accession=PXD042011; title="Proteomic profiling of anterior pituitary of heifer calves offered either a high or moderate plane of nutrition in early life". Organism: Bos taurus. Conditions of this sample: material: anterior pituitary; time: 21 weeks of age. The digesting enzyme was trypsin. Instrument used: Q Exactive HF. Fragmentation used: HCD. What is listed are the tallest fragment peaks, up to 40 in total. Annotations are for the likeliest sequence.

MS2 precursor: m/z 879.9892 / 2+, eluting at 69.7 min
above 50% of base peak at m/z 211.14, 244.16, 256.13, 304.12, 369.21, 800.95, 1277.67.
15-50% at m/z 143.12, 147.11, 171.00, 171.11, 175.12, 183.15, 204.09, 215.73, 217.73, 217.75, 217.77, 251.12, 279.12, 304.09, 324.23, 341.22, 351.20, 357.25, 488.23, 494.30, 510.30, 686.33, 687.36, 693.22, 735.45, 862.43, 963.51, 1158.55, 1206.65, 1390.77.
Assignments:
m/z 147.11: y1
m/z 244.16: y2
m/z 357.25: y3
m/z 494.30: y4
m/z 735.45: y6
m/z 1206.65: y10
m/z 1277.67: y11
m/z 1390.77: y12
m/z 800.95: y14(2+)
m/z 256.13: b3
m/z 369.21: b4
m/z 351.20: b4-H2O
m/z 341.22: a4
m/z 324.23: int(PLI)
m/z 510.30: int(PLIAD)
Proposed peptide: SAPLIADQEVLQHLPK
Est. probability: 99%
Mods: none; Formula: C79H131N21O24; Bond coverage: 10 of 15; Protein match: Neutral cholesterol ester hydrolase 1 (NCEH1, Q1JQE6); Protein positions: 324-339; Precursor neutral mass: 1757.964 Da; Order taken from the database: S1-A2, D7-V10, L11-Q12